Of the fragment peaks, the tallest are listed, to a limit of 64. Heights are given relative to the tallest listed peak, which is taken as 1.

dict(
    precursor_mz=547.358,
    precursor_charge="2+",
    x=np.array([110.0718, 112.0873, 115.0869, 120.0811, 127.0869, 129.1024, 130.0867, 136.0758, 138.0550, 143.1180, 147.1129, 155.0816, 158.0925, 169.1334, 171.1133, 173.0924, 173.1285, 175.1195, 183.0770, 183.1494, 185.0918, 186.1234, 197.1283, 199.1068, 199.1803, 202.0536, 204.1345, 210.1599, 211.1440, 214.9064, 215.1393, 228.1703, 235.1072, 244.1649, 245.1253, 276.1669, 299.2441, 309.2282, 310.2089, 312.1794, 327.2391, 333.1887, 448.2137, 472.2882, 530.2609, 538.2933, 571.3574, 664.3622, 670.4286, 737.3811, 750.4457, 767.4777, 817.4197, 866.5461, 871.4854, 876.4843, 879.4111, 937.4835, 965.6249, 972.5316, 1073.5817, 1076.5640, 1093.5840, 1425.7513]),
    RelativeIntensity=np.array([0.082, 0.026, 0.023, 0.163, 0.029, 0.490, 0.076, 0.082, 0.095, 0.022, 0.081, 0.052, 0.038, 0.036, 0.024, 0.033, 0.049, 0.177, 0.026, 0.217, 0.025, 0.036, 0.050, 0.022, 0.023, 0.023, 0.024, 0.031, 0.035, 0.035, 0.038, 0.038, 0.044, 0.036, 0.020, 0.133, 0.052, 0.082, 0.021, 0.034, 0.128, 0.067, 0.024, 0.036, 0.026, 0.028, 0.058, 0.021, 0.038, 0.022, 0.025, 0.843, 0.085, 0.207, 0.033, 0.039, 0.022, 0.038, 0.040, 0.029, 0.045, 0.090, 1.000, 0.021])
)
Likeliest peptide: KVVPVVSPLR
Assignment confidence: very strong
Modifications: none
Chemical formula: C51H92N14O12
Theoretical neutral mass: 1092.7019 Da
Bonds covered: 6 of 9
Neutral mass: 1092.701 Da
Fragment assignments: {"R-NH3 immonium": 112.0873, "y_1-NH3": 158.0925, "y_1": 175.1195, "b_2-H2O": 210.1599, "b_2-NH3": 211.1440, "b_2": 228.1703, "a_3": 299.2441, "b_3-H2O": 309.2282, "b_3-NH3": 310.2089, "b_3": 327.2391, "y_4": 472.2882, "y_5": 571.3574, "y_6": 670.4286, "y_7-NH3": 750.4457, "y_7": 767.4777, "y_8": 866.5461}

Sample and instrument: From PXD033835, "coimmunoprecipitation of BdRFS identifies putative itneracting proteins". The origin of the sample is Brachypodium distachyon. The study looks for proteins that interact with the Brachypodium distachyon Regulator of Stress and Flowering protein (BdRFS) in healthy leaf tissue. An N-terminally His-SUMO-tagged BdRFS, truncated by its first 45 residues to make it soluble, was used as bait for co-immunoprecipitation, and the eluted proteins were identified by LC-MS/MS. Peptides were generated by digestion with trypsin. For these measurements the instrument was Q Exactive HF. These are deconvoluted peaks, so an ion of higher charge, the precursor included, can appear at its 1+ m/z.